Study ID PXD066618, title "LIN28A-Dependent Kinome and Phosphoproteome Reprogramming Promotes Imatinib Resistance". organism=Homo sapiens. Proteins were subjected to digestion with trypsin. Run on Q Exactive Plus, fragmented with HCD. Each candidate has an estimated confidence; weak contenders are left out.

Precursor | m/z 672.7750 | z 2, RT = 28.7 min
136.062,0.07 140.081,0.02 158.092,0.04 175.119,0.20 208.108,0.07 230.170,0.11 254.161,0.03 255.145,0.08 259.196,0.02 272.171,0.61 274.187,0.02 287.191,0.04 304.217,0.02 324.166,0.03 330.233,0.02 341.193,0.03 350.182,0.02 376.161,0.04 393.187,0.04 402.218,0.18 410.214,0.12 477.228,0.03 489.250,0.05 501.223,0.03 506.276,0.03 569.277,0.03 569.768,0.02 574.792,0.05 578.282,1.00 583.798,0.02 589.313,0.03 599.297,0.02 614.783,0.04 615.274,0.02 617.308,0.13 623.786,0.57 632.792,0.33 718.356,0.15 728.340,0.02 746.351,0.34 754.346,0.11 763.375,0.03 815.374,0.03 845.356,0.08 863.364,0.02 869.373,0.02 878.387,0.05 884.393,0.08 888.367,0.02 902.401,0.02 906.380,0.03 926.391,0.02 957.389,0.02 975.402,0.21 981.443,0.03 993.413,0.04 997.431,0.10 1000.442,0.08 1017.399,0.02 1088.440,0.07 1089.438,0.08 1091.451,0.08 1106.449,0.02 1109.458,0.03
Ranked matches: {"(tmt)-GDSQEC(cam)S(ph)PR": "high"}
Elemental formula: C46[13C]4H83N15[15N]O23PS; Precursor error: -1.9 ppm; Cleavages seen: 8 of 8; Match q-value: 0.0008; Observed mass: 1343.535 Da; Residues whose order the peaks leave open: none
Identified fragments: 158.09: y1-NH3, 175.12: y1, 230.17: cleaved tag, 254.16: y2-H2O, 255.15: y2-NH3, 259.20: a1, 272.17: y2, 287.19: b1, 341.19: y3-H3PO4, 402.22: b2, 489.25: b3, 501.22: y4-H3PO4, 589.31: a4, 599.30: b4-H2O, 617.31: b4, 623.79: precursor-H3PO4 2+, 718.36: a5, 728.34: b5-H2O, 746.35: b5, 845.36: y7-H3PO4, 878.39: a6, 888.37: b6-H2O, 906.38: b6, 975.40: b7-H3PO4